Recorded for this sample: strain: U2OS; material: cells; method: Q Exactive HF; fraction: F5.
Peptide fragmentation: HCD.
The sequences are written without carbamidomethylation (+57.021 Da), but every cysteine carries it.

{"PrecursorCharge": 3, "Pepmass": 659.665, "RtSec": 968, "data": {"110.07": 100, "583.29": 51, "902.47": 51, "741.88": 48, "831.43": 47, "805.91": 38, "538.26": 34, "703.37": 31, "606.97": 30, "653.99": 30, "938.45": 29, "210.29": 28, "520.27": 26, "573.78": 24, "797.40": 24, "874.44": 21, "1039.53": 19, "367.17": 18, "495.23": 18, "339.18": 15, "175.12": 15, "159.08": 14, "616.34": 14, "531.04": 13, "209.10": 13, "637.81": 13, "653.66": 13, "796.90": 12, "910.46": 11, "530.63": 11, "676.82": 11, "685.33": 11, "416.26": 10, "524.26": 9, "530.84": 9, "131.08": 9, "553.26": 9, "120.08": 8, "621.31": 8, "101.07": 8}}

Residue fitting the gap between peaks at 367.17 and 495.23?
Gap 128.06: glutamine (Q), residue mass 128.06.

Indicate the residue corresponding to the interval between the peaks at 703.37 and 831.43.
Subtraction gives 128.06, which matches the residue mass of glutamine (Q) (128.06).

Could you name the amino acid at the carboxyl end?
R, that is, arginine.

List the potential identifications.
SAAHQLQAMHAQSAELQR - almost certain

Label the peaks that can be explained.
101.07 immonium Q; 110.07 immonium H; 131.08 a2; 159.08 b2; 175.12 y1; 209.10 int. AH; 339.18 a4; 367.17 b4; 416.26 y3; 495.23 b5; 520.27 y9^2+; 538.26 b10^2+; 573.78 b11^2+; 583.29 y15^3+; 606.97 y16^3+; 616.34 y5; 621.31 y11^2+; 637.81 b12^2+; 653.66 parent-H2O^3+; 653.99 parent-NH3^3+; 676.82 y12-NH3^2+; 685.33 y12^2+; 703.37 y6; 741.88 y13^2+; 796.90 y14-H2O^2+; 797.40 y14-NH3^2+; 805.91 y14^2+; 831.43 y7; 874.44 y15^2+; 902.47 y8; 910.46 a9; 938.45 b9; 1039.53 y9